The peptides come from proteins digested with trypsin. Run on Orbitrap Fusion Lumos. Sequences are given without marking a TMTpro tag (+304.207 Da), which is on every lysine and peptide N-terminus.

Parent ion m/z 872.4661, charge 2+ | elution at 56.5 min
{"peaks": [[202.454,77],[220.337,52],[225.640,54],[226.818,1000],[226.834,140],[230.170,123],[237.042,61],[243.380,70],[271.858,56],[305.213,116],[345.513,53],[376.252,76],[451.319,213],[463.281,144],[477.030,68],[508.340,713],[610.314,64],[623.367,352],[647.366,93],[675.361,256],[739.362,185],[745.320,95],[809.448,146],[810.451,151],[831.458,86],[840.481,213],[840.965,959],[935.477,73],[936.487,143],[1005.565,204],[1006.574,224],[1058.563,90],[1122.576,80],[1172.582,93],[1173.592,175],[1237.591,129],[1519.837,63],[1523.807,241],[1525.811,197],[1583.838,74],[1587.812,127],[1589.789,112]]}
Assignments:
ion	m/z
y2	508.340
y3	623.367
b4-CH4SO	675.361
y6 M+1	1006.574
y1	451.319
y6	1005.565
b4	739.362
y4 M+1	810.451
y4	809.448
b2	463.281
cleaved tag	305.213
b8-CH4SO	1172.582
b6	935.477
b3	610.314
Match: SAM(+15.99)EPVWN(+0.98)GK
Probability correct: 98%
Modified residues: oxidation on M3 and deamidation on N8
Chemical formula: C65[13C]14H124N14[15N]4O23S
Precursor error: +1.0 ppm
Share of listed intensity explained: 38%
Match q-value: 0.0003
Measured neutral mass: 1742.918 Da